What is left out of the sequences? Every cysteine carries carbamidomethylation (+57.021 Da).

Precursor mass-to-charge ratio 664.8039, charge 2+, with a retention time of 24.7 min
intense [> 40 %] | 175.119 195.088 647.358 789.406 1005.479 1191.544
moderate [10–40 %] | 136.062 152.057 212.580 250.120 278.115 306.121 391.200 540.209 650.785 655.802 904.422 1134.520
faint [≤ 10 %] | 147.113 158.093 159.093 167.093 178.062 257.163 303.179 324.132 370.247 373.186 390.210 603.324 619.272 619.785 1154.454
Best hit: HGETDWNVSQR [confident]
Molecular formula: C55H81N19O20
Monoisotopic mass: 1327.5905 Da
Mass error: +2.0 ppm
Explained intensity: 63%
Protein's organism: Brucella abortus
Neutral mass: 1327.593 Da
Ion assignments: y1 at 175.12; y2 at 303.18; y3 at 390.21; y5 at 603.32; y6 at 789.41; y7 at 904.42; y8 at 1005.48; y9 at 1134.52; y10 at 1191.54; b2 at 195.09; b3 at 324.13; b5 at 540.21; y1-17 at 158.09; y3-17 at 373.19; b3-18 at 306.12; a2 at 167.09; p-18^2 at 655.80; Imm-W at 159.09

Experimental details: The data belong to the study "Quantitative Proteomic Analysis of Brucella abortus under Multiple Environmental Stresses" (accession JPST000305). Source species: Brucella abortus. The protease used was trypsin. Analysis was carried out on Q Exactive.